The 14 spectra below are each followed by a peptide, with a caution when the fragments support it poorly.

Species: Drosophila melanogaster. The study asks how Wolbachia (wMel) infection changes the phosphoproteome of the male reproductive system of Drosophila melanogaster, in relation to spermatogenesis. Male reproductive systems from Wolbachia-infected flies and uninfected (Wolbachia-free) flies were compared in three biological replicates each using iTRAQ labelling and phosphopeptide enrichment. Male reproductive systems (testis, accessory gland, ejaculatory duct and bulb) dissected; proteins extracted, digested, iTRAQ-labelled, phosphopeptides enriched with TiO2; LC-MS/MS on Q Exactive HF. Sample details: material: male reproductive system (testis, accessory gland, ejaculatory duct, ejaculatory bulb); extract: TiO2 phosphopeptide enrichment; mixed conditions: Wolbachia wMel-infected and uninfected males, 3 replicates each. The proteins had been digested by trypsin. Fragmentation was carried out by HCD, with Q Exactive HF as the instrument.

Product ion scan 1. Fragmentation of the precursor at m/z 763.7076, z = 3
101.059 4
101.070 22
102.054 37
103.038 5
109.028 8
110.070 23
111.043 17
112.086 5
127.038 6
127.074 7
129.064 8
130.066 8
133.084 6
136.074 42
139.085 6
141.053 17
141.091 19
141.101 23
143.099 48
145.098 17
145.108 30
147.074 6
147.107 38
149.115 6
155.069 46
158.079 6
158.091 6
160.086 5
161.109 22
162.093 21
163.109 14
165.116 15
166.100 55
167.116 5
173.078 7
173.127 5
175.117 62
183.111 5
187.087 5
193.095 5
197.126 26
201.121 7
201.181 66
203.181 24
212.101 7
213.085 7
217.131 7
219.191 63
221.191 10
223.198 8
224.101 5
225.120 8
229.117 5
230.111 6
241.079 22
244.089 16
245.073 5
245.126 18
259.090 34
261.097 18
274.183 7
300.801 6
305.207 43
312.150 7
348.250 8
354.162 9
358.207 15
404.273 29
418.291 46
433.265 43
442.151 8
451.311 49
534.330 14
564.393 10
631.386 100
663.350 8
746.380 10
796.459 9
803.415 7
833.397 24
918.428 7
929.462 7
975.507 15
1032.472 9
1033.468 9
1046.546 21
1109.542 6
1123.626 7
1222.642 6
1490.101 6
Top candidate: [iTRAQ8plex]-QTES[Phospho]ADNIATQDPFIVR 0.85; alternatively [iTRAQ8plex]-QT[Phospho]ESADNIATQDPFIVR 0.15
The doubt is over which residue is modified.
Mods: an iTRAQ 8-plex tag on the N-terminus and phosphorylation on S4; Theoretical neutral mass: 2288.0993 Da; Precursor error: +0.7 ppm; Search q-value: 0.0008
Assignments (top candidate): 101.070 [imm. Q], 102.054 [imm. E], 112.086 [imm. R-NH3], 158.091 [y1-NH3], 175.117 [y1], 274.183 [y2], 305.207 [tag ion], 433.265 [b1], 534.330 [y4], 631.386 [y5], 663.350 [b3], 803.415 [b5-H3PO4], 918.428 [b6-H3PO4], 975.507 [y8], 1032.472 [b7-H3PO4], 1033.468 [b7-H3PO4+i], 1046.546 [y9]

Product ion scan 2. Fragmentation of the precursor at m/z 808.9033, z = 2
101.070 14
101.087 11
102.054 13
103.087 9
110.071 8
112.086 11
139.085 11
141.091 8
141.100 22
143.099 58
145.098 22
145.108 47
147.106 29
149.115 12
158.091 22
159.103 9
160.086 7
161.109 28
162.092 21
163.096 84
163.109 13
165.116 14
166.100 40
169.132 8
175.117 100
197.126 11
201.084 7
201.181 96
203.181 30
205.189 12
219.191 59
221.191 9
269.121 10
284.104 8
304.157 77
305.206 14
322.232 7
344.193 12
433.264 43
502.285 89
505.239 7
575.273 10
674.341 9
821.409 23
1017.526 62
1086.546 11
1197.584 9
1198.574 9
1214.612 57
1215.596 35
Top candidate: [iTRAQ8plex]-QS[Phospho]PVFVAAEER 0.99
Mods: an iTRAQ 8-plex tag on the N-terminus and phosphorylation on S2; Theoretical neutral mass: 1615.7914 Da; Precursor error: +0.4 ppm; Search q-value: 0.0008; Source protein: Eukaryotic translation initiation factor 2A (eIF2A, Q9VNX8)
Assignments: 101.070 [imm. Q], 102.054 [imm. E], 112.086 [imm. R-NH3], 158.091 [y1-NH3], 175.117 [y1], 304.157 [y2], 344.193 [internal PVF], 433.264 [b1], 502.285 [b2-H3PO4], 575.273 [y5], 674.341 [y6], 821.409 [y7], 1017.526 [y9], 1086.546 [y10-H3PO4]

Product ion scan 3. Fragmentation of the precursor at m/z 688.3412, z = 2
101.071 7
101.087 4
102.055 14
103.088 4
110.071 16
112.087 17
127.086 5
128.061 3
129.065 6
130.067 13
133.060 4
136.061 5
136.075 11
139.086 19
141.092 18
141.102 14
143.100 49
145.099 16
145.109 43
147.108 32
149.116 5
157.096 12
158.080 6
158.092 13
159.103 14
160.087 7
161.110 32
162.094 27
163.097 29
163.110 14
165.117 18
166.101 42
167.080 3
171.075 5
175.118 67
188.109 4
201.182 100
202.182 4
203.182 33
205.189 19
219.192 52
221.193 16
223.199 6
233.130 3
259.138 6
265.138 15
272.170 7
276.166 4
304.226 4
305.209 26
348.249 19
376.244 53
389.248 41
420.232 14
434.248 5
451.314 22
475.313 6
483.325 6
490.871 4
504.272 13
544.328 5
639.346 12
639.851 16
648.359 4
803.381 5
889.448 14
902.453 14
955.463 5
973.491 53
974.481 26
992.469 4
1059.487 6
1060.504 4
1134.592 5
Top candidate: [iTRAQ8plex]-AVS[Phospho]TEDITR 0.85; alternatively [iTRAQ8plex]-AVST[Phospho]EDITR 0.10
The doubt is over which residue is modified.
Mods: an iTRAQ 8-plex tag on the N-terminus and phosphorylation on S3; Theoretical neutral mass: 1374.6699 Da; Precursor error: -1.5 ppm; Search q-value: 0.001
Assignments (top candidate): 102.055 [imm. E], 112.087 [imm. R-NH3], 158.092 [y1-NH3], 175.118 [y1], 259.138 [y2-NH3], 276.166 [y2], 305.209 [tag ion], 348.249 [a1], 376.244 [b1], 389.248 [y3], 475.313 [b2], 504.272 [y4], 544.328 [b3-H3PO4], 639.346 [precursor-H3PO4^2], 639.851 [precursor-H3PO4^2+i], 803.381 [y7-H3PO4], 889.448 [b6-H3PO4], 902.453 [y8-H3PO4]

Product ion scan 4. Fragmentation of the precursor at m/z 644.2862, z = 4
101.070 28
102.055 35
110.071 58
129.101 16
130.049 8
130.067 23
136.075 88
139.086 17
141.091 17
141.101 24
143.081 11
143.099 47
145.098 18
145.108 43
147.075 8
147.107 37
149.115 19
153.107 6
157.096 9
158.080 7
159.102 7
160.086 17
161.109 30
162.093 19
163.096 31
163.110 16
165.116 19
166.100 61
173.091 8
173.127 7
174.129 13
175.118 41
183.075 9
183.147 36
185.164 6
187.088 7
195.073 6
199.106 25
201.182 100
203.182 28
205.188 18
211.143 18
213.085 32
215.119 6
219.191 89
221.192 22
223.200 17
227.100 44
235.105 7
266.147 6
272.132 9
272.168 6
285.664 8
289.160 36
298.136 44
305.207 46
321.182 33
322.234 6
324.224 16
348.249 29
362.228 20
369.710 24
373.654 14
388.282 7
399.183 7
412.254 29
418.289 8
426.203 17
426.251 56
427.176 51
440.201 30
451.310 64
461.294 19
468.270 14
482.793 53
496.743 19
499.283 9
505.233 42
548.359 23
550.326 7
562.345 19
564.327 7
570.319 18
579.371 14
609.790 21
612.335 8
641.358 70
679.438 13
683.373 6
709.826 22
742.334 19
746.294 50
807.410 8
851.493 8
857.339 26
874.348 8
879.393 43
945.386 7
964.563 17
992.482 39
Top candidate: [iTRAQ8plex]-YC[Carbamidomethyl]NHLPEAELAQGS[Phospho]DSENR 0.98
Mods: an iTRAQ 8-plex tag on the N-terminus, carbamidomethylation on C2 and phosphorylation on S14; Theoretical neutral mass: 2573.1161 Da; Precursor error: -0.1 ppm; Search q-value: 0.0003
Assignments: 101.070 [imm. Q], 102.055 [imm. E], 110.071 [imm. H], 136.075 [imm. Y], 175.118 [y1], 272.132 [y2-NH3], 289.160 [y2], 298.136 [internal PEA], 305.207 [tag ion], 373.654 [y7-H3PO4^2], 427.176 [internal PEAE], 440.201 [b4^2], 468.270 [b1], 496.743 [b5^2], 505.233 [y4], 609.790 [b7^2], 709.826 [b9^2], 742.334 [b3], 746.294 [y7-H3PO4], 874.348 [y8-H3PO4], 879.393 [b4], 945.386 [y9-H3PO4], 992.482 [b5]

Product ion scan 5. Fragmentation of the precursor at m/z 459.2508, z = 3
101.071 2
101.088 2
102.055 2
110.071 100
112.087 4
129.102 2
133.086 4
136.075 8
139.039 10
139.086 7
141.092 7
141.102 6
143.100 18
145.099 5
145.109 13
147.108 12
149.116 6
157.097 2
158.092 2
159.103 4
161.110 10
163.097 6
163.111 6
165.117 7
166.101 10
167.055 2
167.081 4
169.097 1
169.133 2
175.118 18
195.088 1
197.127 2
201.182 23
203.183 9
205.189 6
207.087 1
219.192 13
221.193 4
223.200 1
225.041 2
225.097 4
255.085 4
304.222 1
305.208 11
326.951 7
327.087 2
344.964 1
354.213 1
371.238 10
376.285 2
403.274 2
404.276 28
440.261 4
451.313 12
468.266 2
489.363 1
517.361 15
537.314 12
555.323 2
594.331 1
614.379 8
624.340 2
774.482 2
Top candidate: [iTRAQ8plex]-VIHS[Phospho]PSPVR 0.85; alternatively [iTRAQ8plex]-VIHSPS[Phospho]PVR 0.10
The doubt is over which residue is modified.
Mods: an iTRAQ 8-plex tag on the N-terminus and phosphorylation on S4; Theoretical neutral mass: 1374.7328 Da; Precursor error: -1.6 ppm; Source protein: Uncharacterized protein CG45076 (CG45076, C0HK92)
Assignments (top candidate): 110.071 [imm. H], 112.087 [imm. R-NH3], 158.092 [y1-NH3], 169.133 [internal PV-CO], 175.118 [y1], 197.127 [internal PV], 354.213 [y3-NH3], 371.238 [y3], 376.285 [a1], 404.276 [b1], 440.261 [y4-H2O], 489.363 [a2], 517.361 [b2], 537.314 [y5-H2O], 555.323 [y5], 624.340 [y6-H3PO4]

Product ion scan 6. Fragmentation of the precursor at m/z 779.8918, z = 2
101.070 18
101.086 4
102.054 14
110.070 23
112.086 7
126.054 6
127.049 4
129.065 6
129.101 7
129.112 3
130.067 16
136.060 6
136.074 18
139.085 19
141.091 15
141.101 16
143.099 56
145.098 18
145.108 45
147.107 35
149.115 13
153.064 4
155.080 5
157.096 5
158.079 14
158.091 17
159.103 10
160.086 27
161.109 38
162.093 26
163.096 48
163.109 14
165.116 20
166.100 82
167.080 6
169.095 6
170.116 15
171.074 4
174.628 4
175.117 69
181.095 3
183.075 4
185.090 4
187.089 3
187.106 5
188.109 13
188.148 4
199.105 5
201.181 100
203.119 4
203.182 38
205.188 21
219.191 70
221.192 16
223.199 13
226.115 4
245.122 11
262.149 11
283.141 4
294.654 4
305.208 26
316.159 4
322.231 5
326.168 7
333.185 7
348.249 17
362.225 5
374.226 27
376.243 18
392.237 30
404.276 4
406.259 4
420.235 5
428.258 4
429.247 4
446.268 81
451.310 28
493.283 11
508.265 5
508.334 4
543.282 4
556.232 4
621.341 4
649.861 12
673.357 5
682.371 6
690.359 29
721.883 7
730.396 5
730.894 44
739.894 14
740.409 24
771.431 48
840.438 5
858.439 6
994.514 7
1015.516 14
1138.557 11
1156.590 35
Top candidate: [iTRAQ8plex]-STQS[Phospho]PLDLASR 0.99
Mods: an iTRAQ 8-plex tag on the N-terminus and phosphorylation on S4; Theoretical neutral mass: 1557.7707 Da; Precursor error: -1.0 ppm; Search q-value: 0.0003; Source protein: E3 ubiquitin-protein ligase Topors (Topors, Q9V8P9)
Assignments: 101.070 [imm. Q], 112.086 [imm. R-NH3], 129.112 [imm. R], 158.091 [y1-NH3], 175.117 [y1], 245.122 [y2-NH3], 262.149 [y2], 305.208 [tag ion], 316.159 [y3-NH3], 326.168 [internal PLD], 333.185 [y3], 392.237 [b1], 428.258 [y4-H2O], 429.247 [y4-NH3], 446.268 [y4], 493.283 [b2], 543.282 [y5-H2O], 621.341 [b3], 690.359 [b4-H3PO4], 730.894 [precursor-H3PO4^2], 771.431 [y7], 840.438 [y8-H3PO4], 1015.516 [b7-H3PO4]

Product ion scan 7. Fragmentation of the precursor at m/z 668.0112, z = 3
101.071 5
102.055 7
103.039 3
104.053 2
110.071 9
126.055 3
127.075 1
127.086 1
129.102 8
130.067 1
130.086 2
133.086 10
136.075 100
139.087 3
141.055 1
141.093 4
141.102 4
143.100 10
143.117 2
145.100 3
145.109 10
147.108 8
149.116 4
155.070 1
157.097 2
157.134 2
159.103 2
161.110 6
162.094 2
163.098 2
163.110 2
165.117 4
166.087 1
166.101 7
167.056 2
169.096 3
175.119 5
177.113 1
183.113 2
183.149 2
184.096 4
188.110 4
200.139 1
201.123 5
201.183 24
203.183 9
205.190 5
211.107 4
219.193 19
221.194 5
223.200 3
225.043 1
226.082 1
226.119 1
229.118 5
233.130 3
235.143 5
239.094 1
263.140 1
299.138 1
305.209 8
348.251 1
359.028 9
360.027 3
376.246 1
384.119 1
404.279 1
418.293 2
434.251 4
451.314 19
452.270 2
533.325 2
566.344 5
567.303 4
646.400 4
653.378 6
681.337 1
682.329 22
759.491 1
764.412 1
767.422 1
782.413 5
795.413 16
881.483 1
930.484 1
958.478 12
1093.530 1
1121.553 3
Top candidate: [iTRAQ8plex]-FDDIYYVESDK[iTRAQ8plex] 0.99
Mods: an iTRAQ 8-plex tag on the N-terminus and an iTRAQ 8-plex tag on K11; Theoretical neutral mass: 2001.0192 Da; Precursor error: -3.7 ppm; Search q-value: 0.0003
Assignments: 102.055 [imm. E], 136.075 [imm. Y], 305.209 [tag ion], 451.314 [y1], 566.344 [y2], 567.303 [b2], 653.378 [y3], 682.329 [b3], 764.412 [y4-H2O], 767.422 [a4], 782.413 [y4], 795.413 [b4], 881.483 [y5], 930.484 [a5], 958.478 [b5]

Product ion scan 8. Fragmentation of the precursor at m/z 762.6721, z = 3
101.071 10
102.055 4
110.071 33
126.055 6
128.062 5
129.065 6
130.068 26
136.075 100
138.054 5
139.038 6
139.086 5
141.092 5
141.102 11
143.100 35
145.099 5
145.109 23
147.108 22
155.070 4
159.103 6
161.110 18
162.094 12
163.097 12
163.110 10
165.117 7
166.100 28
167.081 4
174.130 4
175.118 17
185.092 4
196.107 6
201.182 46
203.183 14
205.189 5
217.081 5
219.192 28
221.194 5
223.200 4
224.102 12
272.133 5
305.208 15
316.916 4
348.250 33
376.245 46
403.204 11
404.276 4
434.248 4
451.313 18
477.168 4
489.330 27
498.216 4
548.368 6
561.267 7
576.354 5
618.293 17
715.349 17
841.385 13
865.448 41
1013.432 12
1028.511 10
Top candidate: [iTRAQ8plex]-AISSSDYFGDGS[Phospho]PGGTGGNR 0.99
Mods: an iTRAQ 8-plex tag on the N-terminus and phosphorylation on S12; Theoretical neutral mass: 2284.9904 Da; Precursor error: +1.8 ppm; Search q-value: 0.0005; Source protein: ADP-ribosylation factor GTPase activating protein 3, isoform H (ArfGAP3, A8JNX0)
Assignments: 136.075 [imm. Y], 175.118 [y1], 272.133 [y2-NH3], 305.208 [tag ion], 348.250 [a1], 376.245 [b1], 403.204 [y4], 489.330 [b2], 548.368 [a3], 561.267 [y6], 576.354 [b3], 618.293 [y7], 715.349 [y8], 841.385 [y10-H3PO4], 865.448 [b6], 1013.432 [y12-H3PO4], 1028.511 [b7]

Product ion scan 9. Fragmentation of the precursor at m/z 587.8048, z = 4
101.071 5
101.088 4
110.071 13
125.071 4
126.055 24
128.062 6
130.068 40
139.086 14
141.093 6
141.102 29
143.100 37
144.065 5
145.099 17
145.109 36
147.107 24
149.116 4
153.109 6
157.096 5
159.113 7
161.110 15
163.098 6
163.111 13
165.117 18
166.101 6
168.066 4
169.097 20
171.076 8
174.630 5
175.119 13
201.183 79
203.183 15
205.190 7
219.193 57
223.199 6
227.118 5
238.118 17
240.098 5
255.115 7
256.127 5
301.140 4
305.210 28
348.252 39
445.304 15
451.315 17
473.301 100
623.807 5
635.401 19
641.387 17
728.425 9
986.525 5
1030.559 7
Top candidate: [iTRAQ8plex]-PAPASSTSVGSGSRS[Phospho]PSK[iTRAQ8plex] 0.45; alternatively [iTRAQ8plex]-PAPASSTSVGS[Phospho]GSRSPSK[iTRAQ8plex] 0.15; alternatively [iTRAQ8plex]-PAPASSTSVGSGS[Phospho]RSPSK[iTRAQ8plex] 0.15
The doubt is over which residue is modified.
Assignments (top candidate): 238.118 [internal PAS-H2O], 256.127 [internal PAS], 305.210 [tag ion], 445.304 [a2], 451.315 [y1], 473.301 [b2], 623.807 [y9^2], 635.401 [y3], 641.387 [b4], 728.425 [b5]

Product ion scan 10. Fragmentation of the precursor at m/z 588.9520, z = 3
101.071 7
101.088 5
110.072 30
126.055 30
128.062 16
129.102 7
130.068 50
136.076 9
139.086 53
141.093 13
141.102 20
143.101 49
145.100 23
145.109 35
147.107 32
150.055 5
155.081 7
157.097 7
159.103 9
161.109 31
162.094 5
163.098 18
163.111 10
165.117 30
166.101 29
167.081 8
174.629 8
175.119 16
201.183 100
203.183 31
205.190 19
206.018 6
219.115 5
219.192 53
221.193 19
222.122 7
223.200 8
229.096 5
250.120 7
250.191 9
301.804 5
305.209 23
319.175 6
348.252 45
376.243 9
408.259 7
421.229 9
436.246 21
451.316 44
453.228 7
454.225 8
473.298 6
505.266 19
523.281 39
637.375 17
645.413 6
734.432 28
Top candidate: [iTRAQ8plex]-MSPM[Oxidation]S[Phospho]PPGEK[iTRAQ8plex] 0.95
Mods: an iTRAQ 8-plex tag on the N-terminus, oxidation on M4, phosphorylation on S5 and an iTRAQ 8-plex tag on K10; Theoretical neutral mass: 1763.8449 Da; Precursor error: -6.1 ppm; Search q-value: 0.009
Assignments: 305.209 [tag ion], 408.259 [a1], 436.246 [b1], 451.316 [y1], 505.266 [b2-H2O], 523.281 [b2], 637.375 [y3], 734.432 [y4]

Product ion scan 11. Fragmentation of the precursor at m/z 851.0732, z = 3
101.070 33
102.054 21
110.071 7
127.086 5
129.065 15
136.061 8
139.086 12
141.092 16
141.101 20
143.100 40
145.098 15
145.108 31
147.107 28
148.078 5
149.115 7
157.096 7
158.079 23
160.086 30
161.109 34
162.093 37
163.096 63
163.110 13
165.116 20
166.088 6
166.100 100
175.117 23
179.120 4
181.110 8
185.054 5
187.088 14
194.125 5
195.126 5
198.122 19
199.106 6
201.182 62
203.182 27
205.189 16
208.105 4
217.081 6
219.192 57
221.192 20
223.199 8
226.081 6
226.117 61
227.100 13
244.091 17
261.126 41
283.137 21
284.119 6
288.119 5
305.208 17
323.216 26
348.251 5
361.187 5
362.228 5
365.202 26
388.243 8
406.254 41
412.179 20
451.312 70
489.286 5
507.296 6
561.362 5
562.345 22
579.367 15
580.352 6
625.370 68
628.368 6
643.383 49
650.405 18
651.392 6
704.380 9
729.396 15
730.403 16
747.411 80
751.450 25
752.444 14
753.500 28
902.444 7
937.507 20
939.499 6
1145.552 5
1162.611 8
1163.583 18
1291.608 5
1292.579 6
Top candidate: [iTRAQ8plex]-TTS[Phospho]QTDNEQPQGETAQK[iTRAQ8plex] 0.70; alternatively [iTRAQ8plex]-TTSQT[Phospho]DNEQPQGETAQK[iTRAQ8plex] 0.15
The doubt is over which residue is modified.
Source protein: LD30155p (lost, Q9VN21)
Assignments (top candidate): 101.070 [imm. Q], 102.054 [imm. E], 305.208 [tag ion], 406.254 [b1], 451.312 [y1], 489.286 [b2-H2O], 507.296 [b2], 561.362 [y2-H2O], 562.345 [y2-NH3], 579.367 [y2], 650.405 [y3], 704.380 [b4-H3PO4], 751.450 [y4], 937.507 [y6], 1162.611 [y8]

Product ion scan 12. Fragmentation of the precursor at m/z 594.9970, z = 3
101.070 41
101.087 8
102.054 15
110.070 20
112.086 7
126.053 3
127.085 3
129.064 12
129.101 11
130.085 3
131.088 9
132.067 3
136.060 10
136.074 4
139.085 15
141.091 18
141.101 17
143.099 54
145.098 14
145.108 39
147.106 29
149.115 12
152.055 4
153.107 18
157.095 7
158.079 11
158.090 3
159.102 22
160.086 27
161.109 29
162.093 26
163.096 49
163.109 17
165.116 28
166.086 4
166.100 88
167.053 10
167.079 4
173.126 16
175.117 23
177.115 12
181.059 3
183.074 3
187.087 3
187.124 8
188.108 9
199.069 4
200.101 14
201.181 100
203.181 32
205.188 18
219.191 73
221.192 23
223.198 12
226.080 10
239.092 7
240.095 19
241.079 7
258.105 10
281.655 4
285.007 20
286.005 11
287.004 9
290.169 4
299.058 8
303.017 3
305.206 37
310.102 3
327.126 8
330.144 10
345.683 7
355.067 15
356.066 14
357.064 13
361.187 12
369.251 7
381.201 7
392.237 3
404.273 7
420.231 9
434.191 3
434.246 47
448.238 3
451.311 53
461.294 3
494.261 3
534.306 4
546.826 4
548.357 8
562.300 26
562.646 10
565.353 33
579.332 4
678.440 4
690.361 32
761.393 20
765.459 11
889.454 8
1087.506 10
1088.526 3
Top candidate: [iTRAQ8plex]-EQQAQESINK[iTRAQ8plex] 0.90
Mods: an iTRAQ 8-plex tag on the N-terminus and an iTRAQ 8-plex tag on K10; Theoretical neutral mass: 1781.9733 Da; Precursor error: -2.3 ppm; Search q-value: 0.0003; Source protein: Accessory gland protein Acp36DE (Acp36DE, Q9V3R1)
Assignments: 101.070 [imm. Q], 102.054 [imm. E], 305.206 [tag ion], 434.246 [b1], 451.311 [y1], 534.306 [a2], 562.300 [b2], 565.353 [y2], 678.440 [y3], 690.361 [b3], 761.393 [b4], 765.459 [y4], 889.454 [b5], 1087.506 [b7-H2O]

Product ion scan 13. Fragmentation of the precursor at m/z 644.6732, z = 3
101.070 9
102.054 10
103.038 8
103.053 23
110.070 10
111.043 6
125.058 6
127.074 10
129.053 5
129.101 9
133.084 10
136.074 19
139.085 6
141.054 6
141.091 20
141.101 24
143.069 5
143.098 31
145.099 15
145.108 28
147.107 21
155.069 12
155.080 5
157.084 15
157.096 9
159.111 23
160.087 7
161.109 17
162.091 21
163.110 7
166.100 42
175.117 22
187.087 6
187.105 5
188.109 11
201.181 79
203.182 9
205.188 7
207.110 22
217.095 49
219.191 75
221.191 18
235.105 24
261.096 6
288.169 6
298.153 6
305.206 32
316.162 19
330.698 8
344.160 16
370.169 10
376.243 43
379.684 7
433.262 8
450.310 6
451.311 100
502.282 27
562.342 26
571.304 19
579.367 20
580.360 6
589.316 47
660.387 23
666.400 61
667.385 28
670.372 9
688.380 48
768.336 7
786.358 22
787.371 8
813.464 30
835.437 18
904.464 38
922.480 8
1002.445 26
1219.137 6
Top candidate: [iTRAQ8plex]-AGS[Phospho]SVFSVFSQK[iTRAQ8plex] 0.85; alternatively [iTRAQ8plex]-AGSS[Phospho]VFSVFSQK[iTRAQ8plex] 0.10
The doubt is over which residue is modified.
Mods: an iTRAQ 8-plex tag on the N-terminus, phosphorylation on S3 and an iTRAQ 8-plex tag on K12; Theoretical neutral mass: 1931.0015 Da; Precursor error: -1.9 ppm; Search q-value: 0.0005
Assignments (top candidate): 101.070 [imm. Q], 305.206 [tag ion], 376.243 [b1], 433.262 [b2], 451.311 [y1], 502.282 [b3-H3PO4], 562.342 [y2-NH3], 579.367 [y2], 589.316 [b4-H3PO4], 666.400 [y3], 688.380 [b5-H3PO4], 786.358 [b5], 813.464 [y4], 922.480 [b7-H3PO4], 1002.445 [b7-H2O]

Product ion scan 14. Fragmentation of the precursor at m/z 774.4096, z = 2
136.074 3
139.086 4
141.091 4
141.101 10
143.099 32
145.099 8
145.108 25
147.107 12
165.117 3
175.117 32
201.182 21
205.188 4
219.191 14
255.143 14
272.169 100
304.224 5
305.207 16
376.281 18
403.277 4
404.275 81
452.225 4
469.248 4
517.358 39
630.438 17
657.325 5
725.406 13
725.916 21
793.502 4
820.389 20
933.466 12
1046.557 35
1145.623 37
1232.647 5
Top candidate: [iTRAQ8plex]-VLLYSTQS[Phospho]PR 0.95
Mods: an iTRAQ 8-plex tag on the N-terminus and phosphorylation on S8; Theoretical neutral mass: 1546.8063 Da; Precursor error: -1.1 ppm
Assignments: 136.074 [imm. Y], 175.117 [y1], 255.143 [y2-NH3], 272.169 [y2], 305.207 [tag ion], 376.281 [a1], 404.275 [b1], 469.248 [y4-H3PO4], 517.358 [b2], 630.438 [b3], 657.325 [y6-H3PO4], 725.406 [precursor-H3PO4^2], 793.502 [b4], 820.389 [y7-H3PO4], 933.466 [y8-H3PO4], 1046.557 [y9-H3PO4]